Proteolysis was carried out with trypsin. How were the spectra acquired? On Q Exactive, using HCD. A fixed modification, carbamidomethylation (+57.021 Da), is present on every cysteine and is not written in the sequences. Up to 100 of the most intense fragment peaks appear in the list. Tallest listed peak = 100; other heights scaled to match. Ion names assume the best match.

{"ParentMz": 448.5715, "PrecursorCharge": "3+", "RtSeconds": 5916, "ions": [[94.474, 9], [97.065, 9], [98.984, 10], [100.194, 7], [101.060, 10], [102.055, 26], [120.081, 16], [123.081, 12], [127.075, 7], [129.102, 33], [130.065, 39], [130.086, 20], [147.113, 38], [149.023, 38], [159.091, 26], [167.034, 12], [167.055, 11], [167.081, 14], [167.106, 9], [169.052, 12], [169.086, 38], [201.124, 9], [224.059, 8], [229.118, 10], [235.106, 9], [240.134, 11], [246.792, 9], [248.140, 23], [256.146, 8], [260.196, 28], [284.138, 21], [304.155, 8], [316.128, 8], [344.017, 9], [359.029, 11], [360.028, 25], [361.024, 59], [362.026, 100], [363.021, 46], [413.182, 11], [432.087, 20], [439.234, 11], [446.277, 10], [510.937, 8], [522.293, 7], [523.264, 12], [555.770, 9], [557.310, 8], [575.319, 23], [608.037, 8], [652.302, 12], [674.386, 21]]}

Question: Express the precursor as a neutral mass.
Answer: Computed: 1342.693 Da. Method: (m/z − 1.00728) × 3.

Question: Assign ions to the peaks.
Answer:
y1: 147.113
y2: 260.196
y3: 446.277
y4: 575.319
y5: 674.386
y1-18: 129.102
y1-17: 130.086
y4-18: 557.310
b2-18: 240.134
b4-18: 523.264
b5-18: 652.302
a1: 102.055
int. PWE: 413.182
immonium W: 159.091

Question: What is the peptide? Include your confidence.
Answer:
1) EKPWEVEWLK, probability 99%

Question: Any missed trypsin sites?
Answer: No, none.

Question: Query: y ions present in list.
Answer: y1, y2, y3, y4 and y5.

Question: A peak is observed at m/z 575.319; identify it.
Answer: The annotation at m/z 575.319 is y4, which stands for the last 4 residues (EWLK), charge 1+.

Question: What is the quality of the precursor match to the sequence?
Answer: From the calculated m/z, 448.5713, an error of +0.4 ppm follows.